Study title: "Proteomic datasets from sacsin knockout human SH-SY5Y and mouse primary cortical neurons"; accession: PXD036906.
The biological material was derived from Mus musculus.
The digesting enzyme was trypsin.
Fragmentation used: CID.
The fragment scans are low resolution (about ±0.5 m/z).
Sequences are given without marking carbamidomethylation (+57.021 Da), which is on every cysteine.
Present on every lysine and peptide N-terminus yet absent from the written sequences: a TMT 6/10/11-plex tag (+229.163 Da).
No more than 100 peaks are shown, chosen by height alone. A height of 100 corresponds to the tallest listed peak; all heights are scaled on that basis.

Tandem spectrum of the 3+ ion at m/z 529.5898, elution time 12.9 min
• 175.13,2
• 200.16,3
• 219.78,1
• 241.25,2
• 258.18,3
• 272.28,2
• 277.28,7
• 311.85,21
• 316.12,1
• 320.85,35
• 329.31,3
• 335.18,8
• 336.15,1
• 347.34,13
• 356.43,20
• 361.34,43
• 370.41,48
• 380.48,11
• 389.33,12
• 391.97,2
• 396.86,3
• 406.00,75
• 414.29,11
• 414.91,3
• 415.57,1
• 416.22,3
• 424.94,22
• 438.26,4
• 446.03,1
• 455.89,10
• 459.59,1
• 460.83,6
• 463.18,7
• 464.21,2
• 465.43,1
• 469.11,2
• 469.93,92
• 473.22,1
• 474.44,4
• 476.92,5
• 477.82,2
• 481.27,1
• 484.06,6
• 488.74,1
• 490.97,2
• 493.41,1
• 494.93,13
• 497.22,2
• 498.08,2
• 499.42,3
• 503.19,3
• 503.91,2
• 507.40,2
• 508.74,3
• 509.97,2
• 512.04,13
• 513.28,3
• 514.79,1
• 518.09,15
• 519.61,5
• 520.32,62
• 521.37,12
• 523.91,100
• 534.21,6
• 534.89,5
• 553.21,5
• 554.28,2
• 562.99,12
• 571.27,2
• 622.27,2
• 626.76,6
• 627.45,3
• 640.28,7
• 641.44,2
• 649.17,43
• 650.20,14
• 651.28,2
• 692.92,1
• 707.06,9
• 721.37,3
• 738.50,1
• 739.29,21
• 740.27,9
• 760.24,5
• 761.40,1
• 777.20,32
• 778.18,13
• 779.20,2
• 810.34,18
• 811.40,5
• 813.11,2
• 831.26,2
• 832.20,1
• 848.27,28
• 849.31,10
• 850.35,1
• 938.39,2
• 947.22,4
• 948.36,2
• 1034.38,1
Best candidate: AHDSVAQEGQCR, almost certain
Modified residues: only the fixed ones
Molecular formula: C60[13C]4H104N21[15N]O23S
Theoretical neutral mass: 1585.7470 Da
Precursor mass error: +0.4 ppm
Explained intensity: 63%
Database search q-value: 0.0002
Taxon: Mus musculus
Observed mass: 1585.748 Da
Specificity: one end was not made by the enzyme
Matched peaks: y1 = 175.13, b4^2 = 320.85, y2 = 335.18, b5^2 = 370.41, y6^2 = 389.33, b6^2 = 406.00, y7^2 = 424.94, b2 = 438.26, y3 = 463.18, y3 M+1 = 464.21, b7^2 = 469.93, y9^2 = 518.09, y4 = 520.32, y4 M+1 = 521.37, b8^2 = 534.21, b3 = 553.21, b3 M+1 = 554.28, b9^2 = 562.99, b10^2 = 626.76, b4 = 640.28, b4 M+1 = 641.44, y5 = 649.17, y5 M+1 = 650.20, b11^2 = 707.06, b5-H2O = 721.37, b5 = 739.29, b5 M+1 = 740.27, y6-NH3 = 760.24, y6-NH3 M+1 = 761.40, y6 = 777.20, y6 M+1 = 778.18, b6 = 810.34, b6 M+1 = 811.40, y7-NH3 = 831.26, y7-NH3 M+1 = 832.20, y7 = 848.27, y7 M+1 = 849.31